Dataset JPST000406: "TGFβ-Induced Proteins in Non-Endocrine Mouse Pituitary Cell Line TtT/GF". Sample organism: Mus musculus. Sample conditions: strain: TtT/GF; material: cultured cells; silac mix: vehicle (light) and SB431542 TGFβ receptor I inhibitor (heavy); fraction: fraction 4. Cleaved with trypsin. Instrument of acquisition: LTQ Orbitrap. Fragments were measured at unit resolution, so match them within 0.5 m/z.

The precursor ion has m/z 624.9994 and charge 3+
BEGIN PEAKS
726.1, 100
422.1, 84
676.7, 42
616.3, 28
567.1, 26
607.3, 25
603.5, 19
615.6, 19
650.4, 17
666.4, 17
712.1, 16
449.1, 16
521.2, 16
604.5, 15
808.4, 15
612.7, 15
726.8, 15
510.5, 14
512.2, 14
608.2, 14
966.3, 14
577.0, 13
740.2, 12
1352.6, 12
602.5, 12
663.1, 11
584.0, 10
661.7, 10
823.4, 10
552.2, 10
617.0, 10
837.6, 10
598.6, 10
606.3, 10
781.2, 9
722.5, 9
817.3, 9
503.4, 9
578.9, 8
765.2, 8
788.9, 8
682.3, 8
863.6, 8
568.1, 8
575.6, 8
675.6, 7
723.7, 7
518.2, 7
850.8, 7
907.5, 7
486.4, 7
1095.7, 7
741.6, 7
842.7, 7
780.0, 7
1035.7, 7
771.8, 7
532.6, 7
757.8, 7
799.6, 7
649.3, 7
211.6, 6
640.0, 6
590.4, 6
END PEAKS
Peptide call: TSFIQYLLEQEVPGSR[+6.0201] - very strong, 99%
Modified residues: a heavy SILAC label on R16 | Formula: C78[13C]6H131N21O27 | Calculated mass: 1871.9725 Da | Precursor error: +2.1 ppm | Cleavages seen: 9 of 15 | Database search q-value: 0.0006 | From protein: EH domain-containing protein 2 (Ehd2, Q8BH64) | Species: Mus musculus | Observed mass: 1871.976 Da | Stretches of unproven order: T1-S2, F3-I4, E9-Q10, P13-R16
Peak labels: 422.1 y4 | 211.6 y4 2+ | 521.2 y5 | 650.4 y6 | 907.5 y8 | 510.5 y9 2+ | 567.1 y10 2+ | 842.7 y14 2+ | 449.1 b4 | 577.0 b5 | 740.2 b6 | 966.3 b8 | 612.7 b10 2+ | 1352.6 b11 | 676.7 b11 2+ | 726.1 b12 2+